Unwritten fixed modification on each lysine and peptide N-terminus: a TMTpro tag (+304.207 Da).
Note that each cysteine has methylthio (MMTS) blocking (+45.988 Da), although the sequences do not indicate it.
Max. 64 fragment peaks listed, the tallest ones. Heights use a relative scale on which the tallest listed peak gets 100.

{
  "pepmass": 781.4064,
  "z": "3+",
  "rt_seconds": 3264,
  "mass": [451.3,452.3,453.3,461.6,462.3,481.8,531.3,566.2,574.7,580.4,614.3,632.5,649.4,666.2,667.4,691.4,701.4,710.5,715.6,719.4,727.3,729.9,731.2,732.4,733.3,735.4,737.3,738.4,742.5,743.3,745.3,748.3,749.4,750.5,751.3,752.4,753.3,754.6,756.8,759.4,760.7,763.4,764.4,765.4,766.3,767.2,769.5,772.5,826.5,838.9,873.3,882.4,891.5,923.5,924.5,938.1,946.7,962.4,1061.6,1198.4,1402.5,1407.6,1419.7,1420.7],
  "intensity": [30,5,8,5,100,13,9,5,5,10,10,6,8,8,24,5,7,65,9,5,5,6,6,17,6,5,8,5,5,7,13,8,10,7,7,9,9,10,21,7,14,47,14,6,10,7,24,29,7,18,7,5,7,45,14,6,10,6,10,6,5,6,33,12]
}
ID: EVQTEAVDNEPPDYK, 99%
Theoretical neutral mass: 2341.1935 Da | Explained intensity: 46% | Protein's organism: Homo sapiens | Precursor neutral mass: 2341.197 Da | Residues the ladder does not order: E1-E5, D8-E10, P12-D13
Assignments: y1 at 451.3 | y2 at 614.3 | y4 at 826.5 | y5 at 923.5 | y5^2 at 462.3 | b5 at 891.5 | b6 at 962.4 | b6^2 at 481.8 | b7 at 1061.6 | b7^2 at 531.3 | b10 at 1419.7 | b10^2 at 710.5 | b4-NH3 at 745.3 | b10-H2O^2 at 701.4 | b14^2 or y14-NH3^2 at 946.7 | y1+i at 452.3 | y5+i at 924.5 | b10+i at 1420.7

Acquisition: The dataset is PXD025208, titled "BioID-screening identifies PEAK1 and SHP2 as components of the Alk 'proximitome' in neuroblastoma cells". The sample under study is from Homo sapiens. Recorded for this sample: strain: neuroblastoma cell line expressing inducible ALK-BirA*; material: cells; extract: streptavidin pull-down of biotinylated proteins. The protease used was trypsin. The measurements used Orbitrap Fusion Lumos as the mass spectrometer and CID for fragmentation. Low-resolution MS/MS; allow 0.5 m/z on fragment masses.